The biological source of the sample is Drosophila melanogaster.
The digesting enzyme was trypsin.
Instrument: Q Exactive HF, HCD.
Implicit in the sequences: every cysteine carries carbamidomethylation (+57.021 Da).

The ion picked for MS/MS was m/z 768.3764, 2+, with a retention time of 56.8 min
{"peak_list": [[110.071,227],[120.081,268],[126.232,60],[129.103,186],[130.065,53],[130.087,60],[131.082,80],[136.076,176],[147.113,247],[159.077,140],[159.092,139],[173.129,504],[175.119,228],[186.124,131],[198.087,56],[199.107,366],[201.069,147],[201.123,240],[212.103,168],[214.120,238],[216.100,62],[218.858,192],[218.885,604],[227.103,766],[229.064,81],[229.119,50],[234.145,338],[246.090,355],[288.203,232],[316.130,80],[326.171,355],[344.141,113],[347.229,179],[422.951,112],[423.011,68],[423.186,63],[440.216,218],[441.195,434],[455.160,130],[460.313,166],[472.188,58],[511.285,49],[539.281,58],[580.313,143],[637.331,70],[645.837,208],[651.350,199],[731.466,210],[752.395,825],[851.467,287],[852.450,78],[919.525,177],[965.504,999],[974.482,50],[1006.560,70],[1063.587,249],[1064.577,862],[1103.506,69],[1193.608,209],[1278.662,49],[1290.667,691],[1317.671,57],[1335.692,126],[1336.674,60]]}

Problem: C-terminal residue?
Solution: Arginine, R.

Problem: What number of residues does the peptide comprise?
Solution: 13 residues in total.

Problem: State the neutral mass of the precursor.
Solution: A neutral mass of 1534.738 Da follows from (m/z − 1.00728) × 2.

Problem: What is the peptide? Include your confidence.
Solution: MNPEVNVTAYELR (90%)

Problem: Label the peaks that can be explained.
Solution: imm(Y) at 136.08, internal VT-28 at 173.13, y1 at 175.12, internal VN-28 at 186.12, internal PE-28 at 199.11, internal VT at 201.12, internal NP at 212.10, internal VN at 214.12, internal PE at 227.10, b2-17 at 229.06, internal EV at 229.12, b2 at 246.09, y2 at 288.20, internal PEV at 326.17, internal NPEV at 440.22, b4-17 at 455.16, b4 at 472.19, internal PEVNV at 539.28, y4 at 580.31, y11-17^2 at 637.33, y11^2 at 645.84, y5 at 651.35, y6 at 752.40, y7 at 851.47, y8 at 965.50, y9 at 1064.58, y10 at 1193.61, y11 at 1290.67

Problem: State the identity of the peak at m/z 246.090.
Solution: m/z 246.090 is due to b2, that is, the first 2 residues (MN), charge 1+.